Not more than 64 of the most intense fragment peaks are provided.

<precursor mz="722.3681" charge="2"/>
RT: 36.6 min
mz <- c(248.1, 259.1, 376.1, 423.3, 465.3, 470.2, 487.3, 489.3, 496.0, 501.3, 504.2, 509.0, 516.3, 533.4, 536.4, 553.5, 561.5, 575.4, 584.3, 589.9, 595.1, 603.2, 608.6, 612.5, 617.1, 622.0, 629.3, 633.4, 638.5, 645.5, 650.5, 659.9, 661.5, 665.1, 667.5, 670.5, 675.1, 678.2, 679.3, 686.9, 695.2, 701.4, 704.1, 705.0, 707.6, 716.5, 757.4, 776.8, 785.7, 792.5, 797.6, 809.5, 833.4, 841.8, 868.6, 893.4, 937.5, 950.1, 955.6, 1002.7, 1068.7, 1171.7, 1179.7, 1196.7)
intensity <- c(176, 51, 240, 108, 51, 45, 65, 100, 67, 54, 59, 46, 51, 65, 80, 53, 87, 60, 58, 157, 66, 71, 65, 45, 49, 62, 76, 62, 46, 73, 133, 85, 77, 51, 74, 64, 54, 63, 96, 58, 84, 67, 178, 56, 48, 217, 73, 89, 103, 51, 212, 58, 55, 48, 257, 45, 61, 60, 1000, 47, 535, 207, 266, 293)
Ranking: {"SC(cam)QLSAFNLYLK": 0.99}
PTMs: carbamidomethylation on C2
Theoretical neutral mass: 1442.7228 Da
Error: -0.8 ppm
Share of listed intensity explained: 53%
Measured neutral mass: 1442.722 Da
Stretches of unproven order: S1-C2, Y10-K12
Assigned peaks: 423.3: y3, 536.4: y4, 650.5: y5, 797.6: y6, 868.6: y7, 955.6: y8, 1068.7: y9, 1196.7: y10, 248.1: b2, 376.1: b3, 489.3: b4, 633.4: y5-NH3, 937.5: y8-H2O, 1179.7: y10-NH3, 589.9: y10-H2O^2+, 629.3: b6-H2O

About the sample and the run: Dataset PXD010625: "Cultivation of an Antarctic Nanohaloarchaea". Sample details: run type: fraction series; organism: Candidatus Nanohaloarchaeum antarcticus with Halorubrum lacusprofundi (enrichment co-culture); material: cells (whole cell protein extract); extract: SDS-PAGE gel slice, in-gel trypsin digest; fraction: gel slice 175-315 kDa. The proteins had been digested by trypsin. Recorded on Orbitrap Fusion Lumos. Expect fragment mass errors of up to 0.5 m/z.